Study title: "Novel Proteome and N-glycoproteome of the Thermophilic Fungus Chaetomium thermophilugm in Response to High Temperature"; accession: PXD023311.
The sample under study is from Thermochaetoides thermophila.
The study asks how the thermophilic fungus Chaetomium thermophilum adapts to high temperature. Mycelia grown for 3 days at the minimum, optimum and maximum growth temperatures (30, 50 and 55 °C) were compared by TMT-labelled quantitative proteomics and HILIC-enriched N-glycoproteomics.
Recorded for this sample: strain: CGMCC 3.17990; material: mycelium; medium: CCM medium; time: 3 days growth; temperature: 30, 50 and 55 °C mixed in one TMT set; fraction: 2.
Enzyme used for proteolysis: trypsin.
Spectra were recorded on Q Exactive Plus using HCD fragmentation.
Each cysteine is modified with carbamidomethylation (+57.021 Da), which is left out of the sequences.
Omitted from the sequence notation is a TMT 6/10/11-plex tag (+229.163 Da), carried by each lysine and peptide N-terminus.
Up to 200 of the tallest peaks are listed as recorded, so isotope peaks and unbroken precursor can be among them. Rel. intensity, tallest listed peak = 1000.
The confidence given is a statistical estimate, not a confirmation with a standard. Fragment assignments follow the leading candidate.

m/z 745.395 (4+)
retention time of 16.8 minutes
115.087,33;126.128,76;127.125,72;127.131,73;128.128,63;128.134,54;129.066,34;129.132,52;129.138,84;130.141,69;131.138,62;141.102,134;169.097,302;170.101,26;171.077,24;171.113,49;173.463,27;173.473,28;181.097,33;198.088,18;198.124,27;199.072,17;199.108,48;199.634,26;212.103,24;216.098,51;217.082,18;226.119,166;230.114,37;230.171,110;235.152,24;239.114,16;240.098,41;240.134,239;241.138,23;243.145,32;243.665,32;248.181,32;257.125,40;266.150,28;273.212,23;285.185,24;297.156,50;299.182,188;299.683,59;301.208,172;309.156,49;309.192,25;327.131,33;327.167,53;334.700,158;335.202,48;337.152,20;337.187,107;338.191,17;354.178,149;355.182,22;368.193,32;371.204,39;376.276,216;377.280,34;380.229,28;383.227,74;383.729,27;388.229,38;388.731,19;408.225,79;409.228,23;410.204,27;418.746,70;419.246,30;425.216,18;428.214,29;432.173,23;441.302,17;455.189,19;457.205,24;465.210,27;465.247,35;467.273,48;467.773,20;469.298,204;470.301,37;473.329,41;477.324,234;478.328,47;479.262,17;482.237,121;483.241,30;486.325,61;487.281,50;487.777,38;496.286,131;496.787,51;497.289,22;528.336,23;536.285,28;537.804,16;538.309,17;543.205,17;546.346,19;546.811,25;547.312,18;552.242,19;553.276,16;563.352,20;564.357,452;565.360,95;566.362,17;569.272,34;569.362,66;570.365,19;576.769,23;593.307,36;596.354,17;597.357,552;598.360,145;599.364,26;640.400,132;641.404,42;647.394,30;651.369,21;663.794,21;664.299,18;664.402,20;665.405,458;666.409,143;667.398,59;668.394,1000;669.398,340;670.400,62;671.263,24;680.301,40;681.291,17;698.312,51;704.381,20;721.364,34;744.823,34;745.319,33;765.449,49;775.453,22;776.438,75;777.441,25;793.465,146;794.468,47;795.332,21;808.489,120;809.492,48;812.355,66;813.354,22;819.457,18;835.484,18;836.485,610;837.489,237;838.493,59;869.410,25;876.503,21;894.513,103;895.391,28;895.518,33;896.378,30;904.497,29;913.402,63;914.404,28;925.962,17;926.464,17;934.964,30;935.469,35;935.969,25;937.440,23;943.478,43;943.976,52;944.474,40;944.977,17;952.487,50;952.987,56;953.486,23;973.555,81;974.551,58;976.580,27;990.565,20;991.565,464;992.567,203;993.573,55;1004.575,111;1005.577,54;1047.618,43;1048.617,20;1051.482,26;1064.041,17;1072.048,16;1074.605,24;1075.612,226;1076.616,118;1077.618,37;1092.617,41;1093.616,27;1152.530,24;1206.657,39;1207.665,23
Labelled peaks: [(376.276, "y(1)"), (477.324, "y(2)"), (564.357, "y(3)"), (665.405, "y(4)"), (793.465, "y(5)"), (894.513, "y(6)"), (991.565, "y(7)"), (496.286, "y(7)++"), (1092.617, "y(8)"), (546.811, "y(8)++"), (1206.657, "y(9)"), (952.487, "y(15)++"), (1072.048, "y(18)++"), (301.208, "b(1)"), (469.298, "b(3)"), (597.357, "b(4)"), (668.394, "b(5)"), (765.449, "b(6)"), (836.485, "b(7)"), (1004.575, "b(9)"), (1075.612, "b(10)"), (546.346, "y(3)-H2O"), (647.394, "y(4)-H2O"), (775.453, "y(5)-H2O"), (776.438, "y(5)-NH3"), (388.229, "y(5)-H2O++"), (876.503, "y(6)-H2O"), (973.555, "y(7)-H2O"), (487.281, "y(7)-H2O++"), (1074.605, "y(8)-H2O"), (537.804, "y(8)-H2O++"), (943.478, "y(15)-H2O++"), (651.369, "b(5)-NH3"), (819.457, "b(7)-NH3"), (273.212, "a(1)"), (441.302, "a(3)"), (569.362, "a(4)"), (640.400, "a(5)"), (808.489, "a(7)"), (976.580, "a(9)"), (1047.618, "a(10)"), (141.102, "PA-CO internal"), (169.097, "PA internal"), (171.113, "TP-CO internal"), (181.097, "TP-H2O internal"), (198.088, "QS-H2O internal"), (198.124, "PQ-CO internal"), (199.072, "SE-H2O internal"), (199.108, "TP internal"), (212.103, "TQ-H2O internal"), (216.098, "QS internal"), (217.082, "SE internal"), (226.119, "PQ internal"), (230.114, "TQ internal"), (240.134, "APA internal"), (257.125, "QQ internal"), (266.150, "PAP internal"), (297.156, "PAQ internal"), (309.156, "PTQ-H2O internal"), (327.167, "PTQ internal"), (337.187, "APAP internal"), (354.178, "PQQ internal"), (368.193, "PAQA internal"), (408.225, "PAPAA internal"), (425.216, "APQQ internal"), (428.214, "TPTQ internal"), (432.173, "SENT internal"), (465.247, "PAQAP internal"), (482.237, "PQQQ internal"), (536.285, "PAQAPA internal"), (569.272, "PQQQS internal"), (593.307, "PAAPQQ internal"), (698.312, "PQQQSE internal"), (230.171, "cleaved tag"), (126.128, "tag reporter"), (127.125, "tag reporter"), (127.131, "tag reporter"), (128.128, "tag reporter"), (128.134, "tag reporter"), (129.132, "tag reporter"), (129.138, "tag reporter"), (130.141, "tag reporter"), (131.138, "tag reporter"), (170.101, "PA internal M+1"), (241.138, "APA internal M+1"), (338.191, "APAP internal M+1"), (355.182, "PQQ internal M+1"), (377.280, "y(1) M+1"), (388.731, "y(5)-H2O++ M+1"), (409.228, "PAPAA internal M+1"), (470.301, "b(3) M+1"), (478.328, "y(2) M+1"), (483.241, "PQQQ internal M+1"), (496.787, "y(7)++ M+1"), (497.289, "y(7)++ M+2"), (538.309, "y(8)-H2O++ M+1"), (547.312, "y(8)++ M+1"), (565.360, "y(3) M+1"), (566.362, "y(3) M+2"), (570.365, "a(4) M+1"), (598.360, "b(4) M+1"), (599.364, "b(4) M+2"), (641.404, "a(5) M+1"), (666.409, "y(4) M+1"), (669.398, "b(5) M+1"), (670.400, "b(5) M+2"), (777.441, "y(5)-NH3 M+1"), (794.468, "y(5) M+1"), (809.492, "a(7) M+1"), (837.489, "b(7) M+1"), (838.493, "b(7) M+2"), (895.518, "y(6) M+1"), (943.976, "y(15)-H2O++ M+1"), (944.474, "y(15)-H2O++ M+2"), (944.977, "y(15)-H2O++ M+3"), (952.987, "y(15)++ M+1"), (953.486, "y(15)++ M+2"), (974.551, "y(7)-H2O M+1"), (992.567, "y(7) M+1"), (993.573, "y(7) M+2"), (1005.577, "b(9) M+1"), (1048.617, "a(10) M+1"), (1076.616, "b(10) M+1"), (1077.618, "b(10) M+2"), (1093.616, "y(8) M+1"), (1207.665, "y(9) M+1")]
Sequence: APAQAPAPAAPQQQSENTPTQTSTK
Match probability: 99%
Chemical formula: C121[13C]8H210N34[15N]2O44 | Matched intensity: 82% | Source protein: Uncharacterized protein (CTHT_0025970, G0S697) | Protein positions: 346-370 | Organism: Chaetomium thermophilum | Measured neutral mass: 2977.551 Da | Termini: one end was not made by the enzyme | Order not fixed by the main ion series: P2-A3, P8-A9, P11-E16